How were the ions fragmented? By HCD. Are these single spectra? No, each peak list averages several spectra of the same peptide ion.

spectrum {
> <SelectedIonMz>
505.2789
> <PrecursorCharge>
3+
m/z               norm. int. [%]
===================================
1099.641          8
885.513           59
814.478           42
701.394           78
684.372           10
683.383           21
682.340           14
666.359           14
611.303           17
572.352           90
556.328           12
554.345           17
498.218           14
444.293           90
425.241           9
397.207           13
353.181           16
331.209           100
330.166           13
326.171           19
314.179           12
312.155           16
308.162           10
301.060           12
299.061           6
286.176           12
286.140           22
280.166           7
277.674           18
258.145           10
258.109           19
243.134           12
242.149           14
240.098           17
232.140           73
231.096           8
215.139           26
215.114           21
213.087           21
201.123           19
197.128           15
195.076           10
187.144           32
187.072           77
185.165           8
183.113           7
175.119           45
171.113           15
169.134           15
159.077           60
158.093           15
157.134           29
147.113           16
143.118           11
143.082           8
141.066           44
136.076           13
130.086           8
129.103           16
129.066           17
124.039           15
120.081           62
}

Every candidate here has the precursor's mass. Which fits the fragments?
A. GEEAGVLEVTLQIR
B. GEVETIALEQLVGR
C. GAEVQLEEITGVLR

Candidate B: GEVETIALEQLVGR. Matched b and y ions stand at 2 for A, 11 for B and 4 for C.

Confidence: 99%
Annotated peaks: 158.093 [y1-NH3+] | 159.077 [a2+] | 175.119 [y1+] | 187.072 [b2+] | 187.144 [int. TI-CO] | 197.128 [int. TI-H2O] | 213.087 [int. ET-H2O] | 215.114 [y2-NH3+] | 215.139 [int. TI] | 231.096 [int. ET] | 232.140 [y2+] | 240.098 [int. EQ-H2O] | 242.149 [int. QL] | 243.134 [int. LE] | 258.109 [int. EQ] | 258.145 [a3+] | 286.140 [b3+] | 286.176 [int. TIA] | 312.155 [int. VET-H2O] | 314.179 [y3-NH3+] | 330.166 [int. VET] | 331.209 [y3+] | 444.293 [y4+] | 498.218 [b5-H2O+] | 572.352 [y5+] | 611.303 [b6-H2O+] | 682.340 [b7-H2O+] | 683.383 [y6-H2O+] | 684.372 [y6-NH3+] | 701.394 [y6+] | 814.478 [y7+] | 885.513 [y8+] | 1099.641 [y10+]